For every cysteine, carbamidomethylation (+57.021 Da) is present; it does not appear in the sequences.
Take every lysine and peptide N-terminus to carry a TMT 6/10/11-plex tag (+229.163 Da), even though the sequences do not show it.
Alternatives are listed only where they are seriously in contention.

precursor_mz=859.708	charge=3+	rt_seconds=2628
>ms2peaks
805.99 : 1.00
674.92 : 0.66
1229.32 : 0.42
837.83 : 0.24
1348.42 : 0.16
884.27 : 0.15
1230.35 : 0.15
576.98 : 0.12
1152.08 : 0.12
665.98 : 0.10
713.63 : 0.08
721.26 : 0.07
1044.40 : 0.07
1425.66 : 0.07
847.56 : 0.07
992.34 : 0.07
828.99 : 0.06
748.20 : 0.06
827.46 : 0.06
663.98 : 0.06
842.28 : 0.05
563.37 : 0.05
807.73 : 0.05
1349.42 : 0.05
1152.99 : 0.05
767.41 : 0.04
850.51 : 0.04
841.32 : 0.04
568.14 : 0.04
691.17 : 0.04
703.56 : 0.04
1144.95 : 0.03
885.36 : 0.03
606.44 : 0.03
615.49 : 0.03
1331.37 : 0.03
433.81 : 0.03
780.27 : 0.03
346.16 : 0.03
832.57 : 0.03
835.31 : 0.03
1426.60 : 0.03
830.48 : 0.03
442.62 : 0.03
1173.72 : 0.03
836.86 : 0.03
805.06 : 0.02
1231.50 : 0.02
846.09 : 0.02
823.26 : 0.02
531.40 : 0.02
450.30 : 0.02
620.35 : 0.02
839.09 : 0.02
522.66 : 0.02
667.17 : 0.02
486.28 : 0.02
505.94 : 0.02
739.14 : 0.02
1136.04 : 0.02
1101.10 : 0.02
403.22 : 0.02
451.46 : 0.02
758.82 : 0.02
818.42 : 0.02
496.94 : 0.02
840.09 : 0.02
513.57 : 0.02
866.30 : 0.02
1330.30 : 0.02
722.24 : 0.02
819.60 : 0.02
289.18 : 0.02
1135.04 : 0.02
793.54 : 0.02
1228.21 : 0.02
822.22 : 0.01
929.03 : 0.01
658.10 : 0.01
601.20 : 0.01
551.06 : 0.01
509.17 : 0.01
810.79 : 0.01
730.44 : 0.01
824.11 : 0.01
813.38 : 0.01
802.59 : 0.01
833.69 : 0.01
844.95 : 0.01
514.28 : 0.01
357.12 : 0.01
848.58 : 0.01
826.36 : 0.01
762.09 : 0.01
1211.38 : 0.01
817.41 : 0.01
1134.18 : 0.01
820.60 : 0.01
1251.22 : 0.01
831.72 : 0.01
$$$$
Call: GYIGTYCGQPVCEN(+0.98)GCQNGGR
Estimated probability: 0.98
Theoretical neutral mass: 2576.1045 Da; Protein's organism: Homo sapiens; Order not shown by the fragments: G1-Y2, G8-Q9, P10-V11, E13-N14, C16-N18, G19-R21
What each peak is: y6++ = 346.16 | b2 = 450.30 | b3 = 563.37 | y10++ = 576.98 | b4 = 620.35 | y12-H2O++ or y12-NH3++ = 665.98 | y12++ = 674.92 | y6 = 691.17 | b5 = 721.26 | b5 isotope = 722.24 | y7 = 748.20 | y14++ = 767.41 | b6 = 884.27 | b6 isotope = 885.36 | y9 = 992.34 | b7 = 1044.40 | b18++ = 1144.95 | y10 = 1152.08 | y10 isotope = 1152.99 | b9 = 1229.32 | b9 isotope = 1230.35 | y12 = 1348.42 | y12 isotope = 1349.42 | b11 = 1425.66 | b11 isotope = 1426.60

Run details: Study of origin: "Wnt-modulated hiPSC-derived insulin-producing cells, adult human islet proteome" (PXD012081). Organism(s): Homo sapiens. The protease used was trypsin. Fragmentation: CID; instrument: Orbitrap Fusion. Fragment tolerance: 0.5 m/z.